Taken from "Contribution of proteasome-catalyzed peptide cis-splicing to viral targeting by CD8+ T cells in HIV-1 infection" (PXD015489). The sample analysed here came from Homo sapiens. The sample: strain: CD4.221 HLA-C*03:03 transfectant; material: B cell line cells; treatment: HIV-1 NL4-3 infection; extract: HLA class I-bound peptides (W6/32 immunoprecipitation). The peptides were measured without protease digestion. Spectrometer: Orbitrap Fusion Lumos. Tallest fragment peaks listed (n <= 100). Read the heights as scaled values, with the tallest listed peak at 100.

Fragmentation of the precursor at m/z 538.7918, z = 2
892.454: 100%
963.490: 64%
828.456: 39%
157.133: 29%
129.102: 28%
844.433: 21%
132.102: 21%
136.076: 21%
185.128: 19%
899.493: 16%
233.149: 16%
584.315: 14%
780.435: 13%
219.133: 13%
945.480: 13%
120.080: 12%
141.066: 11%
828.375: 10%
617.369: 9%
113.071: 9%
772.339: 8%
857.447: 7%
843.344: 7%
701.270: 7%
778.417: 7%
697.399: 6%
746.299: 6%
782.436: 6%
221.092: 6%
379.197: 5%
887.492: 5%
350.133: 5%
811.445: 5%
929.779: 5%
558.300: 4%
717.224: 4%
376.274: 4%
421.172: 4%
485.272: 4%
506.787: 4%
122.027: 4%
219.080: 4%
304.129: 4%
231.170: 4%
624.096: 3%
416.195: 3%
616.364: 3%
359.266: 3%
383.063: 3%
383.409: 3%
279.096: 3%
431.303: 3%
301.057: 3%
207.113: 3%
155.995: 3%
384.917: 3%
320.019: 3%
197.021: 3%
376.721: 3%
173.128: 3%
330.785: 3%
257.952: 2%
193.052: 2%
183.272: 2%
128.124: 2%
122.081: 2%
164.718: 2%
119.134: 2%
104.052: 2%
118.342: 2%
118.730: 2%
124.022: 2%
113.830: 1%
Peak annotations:
* 132.10 = y1 +L
* 233.15 = y2 +T
* 778.42 = y6
* 892.45 = y7 +N
* 963.49 = y8 +A
* 185.13 = b2 +LA
* 584.32 = b5 +NER
* 697.40 = b6 +L
* 844.43 = b7 +M[Oxidation]
* 945.48 = b8 +T
* 828.46 = y7-CH4SO
* 899.49 = y8-CH4SO
* 780.44 = b7-CH4SO
* 157.13 = a2
* 104.05 = Imm-M
Top candidate: LANERLM[Oxidation]TL [high]
Modifications: oxidation on M7
Elemental formula: C45H81N13O15S
From protein: Adenosine deaminase 2 (ADA2, Q9NZK5)
Species: Homo sapiens
Order taken from the database: E4-R5